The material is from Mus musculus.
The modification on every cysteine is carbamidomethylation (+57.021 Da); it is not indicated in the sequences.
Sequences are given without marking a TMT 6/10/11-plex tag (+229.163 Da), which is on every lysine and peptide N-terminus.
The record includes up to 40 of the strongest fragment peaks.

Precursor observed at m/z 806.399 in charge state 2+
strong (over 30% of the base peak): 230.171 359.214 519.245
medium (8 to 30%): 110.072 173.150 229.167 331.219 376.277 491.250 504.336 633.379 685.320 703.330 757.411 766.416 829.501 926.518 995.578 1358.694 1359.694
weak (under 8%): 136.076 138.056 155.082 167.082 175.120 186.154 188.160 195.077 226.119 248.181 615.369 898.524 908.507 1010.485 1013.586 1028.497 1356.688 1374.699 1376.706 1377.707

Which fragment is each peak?
y1 376.277 | y2 504.336 | y3 633.379 | y5 829.501 | b1 359.214 | b2 519.245 | y3-H2O 615.369 | y6-H3PO4 898.524 | y7-H3PO4 995.578 | b4-H3PO4 685.320 | b7-H3PO4 1010.485 | a1 331.219 | a2 491.250 | p-H3PO4 2+ 757.411 | cleaved tag 230.171

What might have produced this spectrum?
ECPS(+79.97)PVEQK (0.99)

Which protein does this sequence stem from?
OTU domain-containing protein 4 (Otud4, B2RRE7), residues 551 to 559.

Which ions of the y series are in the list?
y1, y2, y3 and y5.

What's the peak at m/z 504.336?
mz=504.336; ion=y2; description=the last 2 residues (QK), charge 1+

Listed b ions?
b1 and b2.